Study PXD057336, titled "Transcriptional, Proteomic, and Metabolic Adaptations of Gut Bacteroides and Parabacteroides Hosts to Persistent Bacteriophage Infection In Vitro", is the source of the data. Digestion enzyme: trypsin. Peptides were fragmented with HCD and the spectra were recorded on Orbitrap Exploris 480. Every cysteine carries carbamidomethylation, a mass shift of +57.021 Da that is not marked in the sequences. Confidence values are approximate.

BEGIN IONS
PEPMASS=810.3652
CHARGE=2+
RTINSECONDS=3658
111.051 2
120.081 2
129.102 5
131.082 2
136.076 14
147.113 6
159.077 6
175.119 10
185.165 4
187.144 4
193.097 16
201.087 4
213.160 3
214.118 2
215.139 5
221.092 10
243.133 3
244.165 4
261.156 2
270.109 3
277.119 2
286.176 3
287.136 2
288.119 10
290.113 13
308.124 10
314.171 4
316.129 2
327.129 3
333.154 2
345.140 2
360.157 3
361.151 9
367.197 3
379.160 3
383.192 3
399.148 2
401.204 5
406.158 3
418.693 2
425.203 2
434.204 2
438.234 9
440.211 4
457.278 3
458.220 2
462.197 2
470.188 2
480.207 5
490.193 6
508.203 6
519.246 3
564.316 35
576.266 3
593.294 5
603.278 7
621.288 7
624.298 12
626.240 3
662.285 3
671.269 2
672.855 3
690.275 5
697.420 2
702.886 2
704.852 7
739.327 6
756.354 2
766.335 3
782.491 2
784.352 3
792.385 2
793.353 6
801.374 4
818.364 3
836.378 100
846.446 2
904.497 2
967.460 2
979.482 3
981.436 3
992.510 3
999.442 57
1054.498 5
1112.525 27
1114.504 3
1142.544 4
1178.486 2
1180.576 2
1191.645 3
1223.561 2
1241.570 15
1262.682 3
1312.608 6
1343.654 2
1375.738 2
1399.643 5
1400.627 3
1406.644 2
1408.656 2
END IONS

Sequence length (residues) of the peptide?
The peptide is 15 residues long.

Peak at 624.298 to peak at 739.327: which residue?
Gap: 115.029 | Match: aspartate (D) | Residue mass: 115.027

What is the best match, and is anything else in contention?
GYSAELYPDGEAGYK
ID confidence: 99%

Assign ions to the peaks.
ion	m/z
y1-H2O	129.102
SA-CO internal	131.082
Imm-Y	136.076
y1	147.113
SA internal	159.077
a2	193.097
AE internal	201.087
EL-CO internal	215.139
b2	221.092
EL internal	243.133
PDG internal	270.109
SAE internal	288.119
b3-H2O	290.113
b3	308.124
AEL internal	314.171
b4-H2O	361.151
y3	367.197
b4	379.160
PDGE internal	399.148
SAEL internal	401.204
y8(2+)	418.693
y4	438.234
PDGEA internal	470.188
a5	480.207
b5-H2O	490.193
b5	508.203
a6	593.294
b6-H2O	603.278
b6	621.288
y6	624.298
y7	739.327
a7	756.354
b7-H2O	766.335
b7	784.352
y8-H2O	818.364
y8	836.378
y9-H2O	981.436
y9	999.442
y10	1112.525
y11-H2O	1223.561
y11	1241.570
y12	1312.608
y13	1399.643

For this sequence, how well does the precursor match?
The calculated m/z comes out at 810.3648, for an error of +0.5 ppm.